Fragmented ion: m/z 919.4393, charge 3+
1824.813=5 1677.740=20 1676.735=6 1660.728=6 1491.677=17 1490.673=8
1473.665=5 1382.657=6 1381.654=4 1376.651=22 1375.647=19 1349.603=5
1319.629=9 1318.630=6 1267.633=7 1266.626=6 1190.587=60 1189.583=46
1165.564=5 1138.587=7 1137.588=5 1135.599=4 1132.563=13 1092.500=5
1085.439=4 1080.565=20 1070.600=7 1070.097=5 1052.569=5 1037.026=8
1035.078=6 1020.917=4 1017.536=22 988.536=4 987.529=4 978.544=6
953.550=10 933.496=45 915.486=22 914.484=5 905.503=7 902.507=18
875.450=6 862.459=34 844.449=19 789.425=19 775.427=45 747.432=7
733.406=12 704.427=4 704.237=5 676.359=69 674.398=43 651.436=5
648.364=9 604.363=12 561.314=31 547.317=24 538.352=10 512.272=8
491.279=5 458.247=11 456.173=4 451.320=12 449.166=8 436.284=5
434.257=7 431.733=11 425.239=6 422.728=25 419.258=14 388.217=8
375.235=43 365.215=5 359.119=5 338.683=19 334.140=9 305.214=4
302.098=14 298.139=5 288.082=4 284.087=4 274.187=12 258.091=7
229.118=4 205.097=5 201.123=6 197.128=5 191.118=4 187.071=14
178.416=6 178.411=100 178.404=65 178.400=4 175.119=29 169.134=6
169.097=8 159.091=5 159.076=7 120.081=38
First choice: [TMTpro]-NQEVSAFGEDGEGDDLDLWTVR (almost certain)
Formula: C112[13C]7H179N29[15N]2O44
Calculated mass: 2755.2898 Da
Bonds covered: 21 of 21
Organism: Homo sapiens
Observed mass: 2755.296 Da
Ion assignments: 175.12 y1, 274.19 y2, 375.24 y3, 561.31 y4, 674.40 y5, 789.43 y6, 902.51 y7, 1017.54 y8, 1132.56 y9, 1189.58 y10, 1318.63 y11, 1375.65 y12, 1490.67 y13, 1676.74 y15, 419.26 b1, 547.32 b2, 676.36 b3, 775.43 b4, 862.46 b5, 933.50 b6, 1080.57 b7, 1137.59 b8, 1266.63 b9, 1381.65 b10, 844.45 b5-H2O, 915.49 b6-H2O, 648.36 a3, 747.43 a4, 905.50 a6, 1052.57 a7, 159.08 internal SA, 187.07 internal GE, 201.12 internal TV, 205.10 internal FG, 229.12 internal EV, 284.09 internal GED-H2O, 288.08 internal GDD, 302.10 internal GED, 334.14 internal FGE, 359.12 internal GEDG, 449.17 internal FGED, 120.08 immonium F, 159.09 immonium W, 305.21 tag ion, 1138.59 b8 iso1, 1190.59 y10 iso1, 1267.63 b9 iso1, 1319.63 y11 iso1, 1376.65 y12 iso1, 1382.66 b10 iso1

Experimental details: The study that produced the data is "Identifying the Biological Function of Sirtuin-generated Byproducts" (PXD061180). The sample material stems from Homo sapiens. Conditions of this sample: strain: HCT116; material: cell lysate; extract: soluble fraction after 48-58 °C heat gradient; multiplexed treatments: water control, O-acetyl-ADP-ribose, ADP-ribose, nicotinamide, NAD, AMP (1 mM each). Cleaved with trypsin. The instrument was Orbitrap Fusion Lumos, and the fragmentation method was HCD.